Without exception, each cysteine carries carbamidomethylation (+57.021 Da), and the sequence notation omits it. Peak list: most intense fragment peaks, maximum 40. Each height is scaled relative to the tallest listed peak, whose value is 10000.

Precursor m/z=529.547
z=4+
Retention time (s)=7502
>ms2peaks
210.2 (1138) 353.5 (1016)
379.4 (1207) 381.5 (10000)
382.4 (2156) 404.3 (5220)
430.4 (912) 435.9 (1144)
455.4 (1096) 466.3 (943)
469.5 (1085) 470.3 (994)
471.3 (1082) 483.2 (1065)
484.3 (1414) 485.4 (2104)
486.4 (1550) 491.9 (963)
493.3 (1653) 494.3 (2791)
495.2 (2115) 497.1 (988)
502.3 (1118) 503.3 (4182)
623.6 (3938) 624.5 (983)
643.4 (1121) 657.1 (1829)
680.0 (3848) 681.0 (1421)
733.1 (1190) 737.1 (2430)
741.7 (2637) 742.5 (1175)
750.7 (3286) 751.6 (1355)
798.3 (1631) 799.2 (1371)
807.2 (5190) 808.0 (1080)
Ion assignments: y4 at 404.3, y5 at 503.3, y11++ at 623.6, y12++ at 680.0, y13++ at 737.1, y13+++ at 491.9, b5 at 643.4, b6++ at 379.4, b7++ at 435.9, b12++ at 750.7, b13++ at 807.2, y9++ or a4 at 502.3
Top hit: FRPEINLDKLWSLVGAEK
Certainty: almost certain, 99%
PTMs: none
Matched intensity: 41%
Bond coverage: 6 of 17
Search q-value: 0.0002
Organism: Drosophila melanogaster
Observed mass: 2114.159 Da
Order taken from the database: F1-I5, D8-S12, G15-K18

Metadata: The sample is from Drosophila melanogaster. The sample: material: whole larvae; genotype: act-Gal4, Gal80ts > UAS-Ihog-RFP; treatment: RFP-Trap pull-down of Ihog-RFP; time: 18 h transgene expression; extract: RFP-Trap immunoprecipitate. The protease here was trypsin. Peptides were fragmented with CID and the spectra were recorded on LTQ Orbitrap Velos. Low-resolution MS/MS; allow 0.5 m/z on fragment masses.